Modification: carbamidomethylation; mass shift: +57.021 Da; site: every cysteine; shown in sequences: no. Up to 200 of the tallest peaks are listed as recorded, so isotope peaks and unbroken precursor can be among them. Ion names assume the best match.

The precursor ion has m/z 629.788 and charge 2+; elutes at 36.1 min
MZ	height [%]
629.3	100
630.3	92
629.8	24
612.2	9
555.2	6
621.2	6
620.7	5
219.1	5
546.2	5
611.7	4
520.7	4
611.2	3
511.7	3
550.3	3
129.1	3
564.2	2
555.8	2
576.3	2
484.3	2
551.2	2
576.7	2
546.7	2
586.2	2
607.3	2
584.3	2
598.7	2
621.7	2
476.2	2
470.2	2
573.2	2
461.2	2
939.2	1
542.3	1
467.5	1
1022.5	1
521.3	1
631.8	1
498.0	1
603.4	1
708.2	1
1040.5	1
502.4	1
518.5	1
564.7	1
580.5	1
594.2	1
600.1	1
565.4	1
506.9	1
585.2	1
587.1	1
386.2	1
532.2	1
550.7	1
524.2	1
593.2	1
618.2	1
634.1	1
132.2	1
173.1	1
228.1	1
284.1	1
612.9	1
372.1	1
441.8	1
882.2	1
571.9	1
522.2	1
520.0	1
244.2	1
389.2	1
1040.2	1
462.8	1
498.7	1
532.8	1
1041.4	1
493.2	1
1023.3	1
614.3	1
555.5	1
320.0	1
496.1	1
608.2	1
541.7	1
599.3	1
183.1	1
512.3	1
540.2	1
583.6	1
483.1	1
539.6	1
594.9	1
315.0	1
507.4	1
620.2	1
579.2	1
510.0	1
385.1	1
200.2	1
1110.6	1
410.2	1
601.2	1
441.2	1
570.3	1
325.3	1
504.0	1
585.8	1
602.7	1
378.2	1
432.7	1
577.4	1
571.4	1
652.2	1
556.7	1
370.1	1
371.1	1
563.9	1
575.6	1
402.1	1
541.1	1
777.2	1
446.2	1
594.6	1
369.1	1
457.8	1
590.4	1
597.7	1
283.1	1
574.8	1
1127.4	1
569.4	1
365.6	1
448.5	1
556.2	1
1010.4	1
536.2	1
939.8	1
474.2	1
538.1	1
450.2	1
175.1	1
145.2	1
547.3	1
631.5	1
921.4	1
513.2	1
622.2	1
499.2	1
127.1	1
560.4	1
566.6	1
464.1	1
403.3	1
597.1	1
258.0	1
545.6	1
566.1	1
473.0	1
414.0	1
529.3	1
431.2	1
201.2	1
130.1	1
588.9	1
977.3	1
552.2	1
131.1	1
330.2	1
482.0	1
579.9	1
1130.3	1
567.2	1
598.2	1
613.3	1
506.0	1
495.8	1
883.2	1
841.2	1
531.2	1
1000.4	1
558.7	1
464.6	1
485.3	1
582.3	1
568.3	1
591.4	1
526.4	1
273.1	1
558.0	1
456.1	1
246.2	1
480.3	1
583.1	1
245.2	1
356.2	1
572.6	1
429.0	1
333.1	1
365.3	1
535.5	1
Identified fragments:
y(1) +L 132.2
y(2) +S 219.1
y(3) +T 320.0
y(7) 652.2
b(3) +ASS 246.2
b(4) +S 333.1
b(5) +H 470.2
b(6) +H 607.3
b(7) +T 708.2
b(9) +SS 882.2
b(11) +GT 1040.5
b(11)²⁺ 520.7
b(3)-H2O 228.1
b(4)-H2O 315.0
b(10)-H2O 921.4
b(11)-H2O 1022.5
parent-H2O²⁺ 621.2
b(6) M+1 608.2
b(9) M+1 883.2
b(11)-H2O M+1 1023.3
b(11) M+1 1041.4
Peptide candidates:
* ASSSHHTSSGTSL - high, 99%
Monoisotopic mass: 1257.5586 Da
Bonds covered: 9 of 12
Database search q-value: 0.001
Cleavage: one end was not made by the enzyme

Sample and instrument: The origin of the sample is Mus musculus. Peptides were generated by digestion with trypsin. Precursors were fragmented using HCD; instrument: Orbitrap Fusion Lumos. Fragment masses are of low resolution, good to about 0.5 m/z.